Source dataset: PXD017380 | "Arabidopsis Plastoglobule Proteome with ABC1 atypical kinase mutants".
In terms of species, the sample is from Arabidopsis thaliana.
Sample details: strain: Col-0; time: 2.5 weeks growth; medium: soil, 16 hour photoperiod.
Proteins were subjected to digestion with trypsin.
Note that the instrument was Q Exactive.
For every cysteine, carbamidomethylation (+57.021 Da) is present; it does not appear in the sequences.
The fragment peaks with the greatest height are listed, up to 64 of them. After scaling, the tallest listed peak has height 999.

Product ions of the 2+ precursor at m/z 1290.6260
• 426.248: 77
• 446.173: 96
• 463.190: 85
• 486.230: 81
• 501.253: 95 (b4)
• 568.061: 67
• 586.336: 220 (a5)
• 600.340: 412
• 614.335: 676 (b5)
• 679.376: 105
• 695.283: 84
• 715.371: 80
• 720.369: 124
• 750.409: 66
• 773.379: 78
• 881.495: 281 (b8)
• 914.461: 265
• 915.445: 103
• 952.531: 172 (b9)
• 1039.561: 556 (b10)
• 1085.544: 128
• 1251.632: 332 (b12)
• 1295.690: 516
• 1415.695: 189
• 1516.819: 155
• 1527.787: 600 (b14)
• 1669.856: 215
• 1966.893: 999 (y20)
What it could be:
1. KGEWLPGLASPDYLTGSLAGDNGFD	0.90
Chemical formula: C116H170N28O39 | Theoretical neutral mass: 2579.2180 Da | Matched intensity: 57% | Bond coverage: 7 of 24 | Species: Arabidopsis thaliana | Precursor neutral mass: 2579.237 Da | Order taken from the database: K1-W4, P6-L8, P11-D12, Y13-L14, T15-D25